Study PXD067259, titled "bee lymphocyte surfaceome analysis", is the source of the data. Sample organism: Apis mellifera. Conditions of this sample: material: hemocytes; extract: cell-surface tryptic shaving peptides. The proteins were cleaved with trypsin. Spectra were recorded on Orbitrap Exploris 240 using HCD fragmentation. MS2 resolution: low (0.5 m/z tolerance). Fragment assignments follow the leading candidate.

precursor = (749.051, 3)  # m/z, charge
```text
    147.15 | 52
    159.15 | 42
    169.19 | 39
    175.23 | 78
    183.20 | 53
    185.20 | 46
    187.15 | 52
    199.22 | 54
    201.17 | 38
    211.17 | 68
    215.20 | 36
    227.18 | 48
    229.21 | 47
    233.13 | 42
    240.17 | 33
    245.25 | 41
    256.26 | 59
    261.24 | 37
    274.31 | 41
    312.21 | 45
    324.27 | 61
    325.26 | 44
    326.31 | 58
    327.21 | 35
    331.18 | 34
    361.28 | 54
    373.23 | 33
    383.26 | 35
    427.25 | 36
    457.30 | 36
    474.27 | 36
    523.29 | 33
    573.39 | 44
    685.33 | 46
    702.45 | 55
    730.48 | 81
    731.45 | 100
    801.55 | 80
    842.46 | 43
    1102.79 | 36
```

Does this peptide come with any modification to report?
Nope.

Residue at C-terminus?
Arginine (R).

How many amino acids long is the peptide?
The peptide is 21 residues long.

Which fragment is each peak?
* 801.55 = y7
* 175.23 = y1
* 702.45 = y6
* 361.28 = y3
* 187.15 = b2
* 573.39 = y5
* 842.46 = b8
* 159.15 = a2
* 1102.79 = y10
* 474.27 = y4

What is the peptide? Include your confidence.
EGVQEDALMAVSTLVEVLGER
Est. probability: 99%

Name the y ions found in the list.
y1, y3, y4, y5, y6, y7 and y10.

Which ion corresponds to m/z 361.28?
The ion observed at m/z 361.28 is y3. It represents the last 3 residues (GER), charge 1+.

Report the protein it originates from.
Importin subunit beta-1 isoform X1 (LOC410447, A0A7M7GQZ3), residues 629 to 649.

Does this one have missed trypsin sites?
Missed sites: 0.